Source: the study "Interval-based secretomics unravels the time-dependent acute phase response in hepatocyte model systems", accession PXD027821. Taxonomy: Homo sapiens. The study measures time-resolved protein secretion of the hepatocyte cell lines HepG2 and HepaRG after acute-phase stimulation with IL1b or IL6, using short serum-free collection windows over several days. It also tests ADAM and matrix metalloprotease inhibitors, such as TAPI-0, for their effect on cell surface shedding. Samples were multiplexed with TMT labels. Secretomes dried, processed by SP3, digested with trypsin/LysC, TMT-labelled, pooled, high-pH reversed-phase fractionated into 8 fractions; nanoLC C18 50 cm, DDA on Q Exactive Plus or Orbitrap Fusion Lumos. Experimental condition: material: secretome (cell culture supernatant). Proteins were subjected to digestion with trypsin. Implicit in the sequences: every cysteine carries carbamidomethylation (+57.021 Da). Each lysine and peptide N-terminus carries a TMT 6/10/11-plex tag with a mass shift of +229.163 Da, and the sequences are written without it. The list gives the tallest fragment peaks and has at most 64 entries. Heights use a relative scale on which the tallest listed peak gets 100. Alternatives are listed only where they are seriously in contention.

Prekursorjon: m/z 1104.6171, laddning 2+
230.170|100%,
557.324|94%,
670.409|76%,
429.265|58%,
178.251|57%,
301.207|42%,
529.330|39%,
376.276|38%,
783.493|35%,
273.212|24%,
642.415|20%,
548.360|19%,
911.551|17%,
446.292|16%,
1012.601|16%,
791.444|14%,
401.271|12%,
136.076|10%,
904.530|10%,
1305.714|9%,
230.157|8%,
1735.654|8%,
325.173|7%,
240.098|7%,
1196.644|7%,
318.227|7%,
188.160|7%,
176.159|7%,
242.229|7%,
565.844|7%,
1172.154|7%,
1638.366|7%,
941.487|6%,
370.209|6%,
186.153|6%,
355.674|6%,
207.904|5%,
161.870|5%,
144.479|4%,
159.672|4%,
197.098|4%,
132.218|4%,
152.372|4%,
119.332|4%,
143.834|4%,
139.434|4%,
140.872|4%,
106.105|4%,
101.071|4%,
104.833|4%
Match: AQQLIQTYELNETAK
Probability correct: 99%
Close rivals: none found
Chemical formula: C92[13C]8H164N22[15N]2O31
Theoretical neutral mass: 2207.2203 Da
Explained intensity: 73%
Backbone bonds with an ion: 11 of 14
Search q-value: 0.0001
Protein match: 1-phosphatidylinositol 4,5-bisphosphate phosphodiesterase delta-3 (PLCD3, Q8N3E9)
Location: 292-306
Taxon: Homo sapiens
Neutral mass: 2207.220 Da
Residues whose order the peaks leave open: Y8-E9, N11-E12, T13-A14
Assigned peaks:
101.07 immonium Q
136.08 immonium Y
230.17 cleaved tag
273.21 a1
301.21 b1
370.21 int QQL
376.28 y1
401.27 a2
429.27 b2
529.33 a3
548.36 y3
557.32 b3
642.42 a4
670.41 b4
783.49 b5
791.44 y5
904.53 y6
911.55 b6
1012.60 b7
1196.64 y8